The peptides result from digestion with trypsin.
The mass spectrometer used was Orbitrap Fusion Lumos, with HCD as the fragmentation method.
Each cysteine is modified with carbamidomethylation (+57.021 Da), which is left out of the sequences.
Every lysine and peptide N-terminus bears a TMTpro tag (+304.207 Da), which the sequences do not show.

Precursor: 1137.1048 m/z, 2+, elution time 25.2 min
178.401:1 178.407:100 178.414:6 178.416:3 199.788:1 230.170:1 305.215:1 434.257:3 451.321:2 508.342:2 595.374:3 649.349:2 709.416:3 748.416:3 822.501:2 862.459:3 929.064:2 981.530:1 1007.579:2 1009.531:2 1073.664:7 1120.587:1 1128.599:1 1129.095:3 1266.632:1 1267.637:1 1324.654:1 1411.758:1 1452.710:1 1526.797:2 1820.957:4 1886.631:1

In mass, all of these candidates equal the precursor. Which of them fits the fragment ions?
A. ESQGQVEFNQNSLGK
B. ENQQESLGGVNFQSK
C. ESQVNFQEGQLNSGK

C (ESQVNFQEGQLNSGK).

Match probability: 0.99
Fragment matches:
709.416 → y_4
434.257 → b_1
748.416 → b_4
1129.095 → parent-NH3(2+) isotope
595.374 → y_3
862.459 → b_5
1009.531 → b_6
649.349 → b_3
822.501 → y_5
508.342 → y_2
451.321 → y_1
1007.579 → y_7
981.530 → a_6
1267.637 → b_8 isotope
1266.632 → b_8
1128.599 → parent-NH3(2+)
1411.758 → y_10
305.215 → intact tag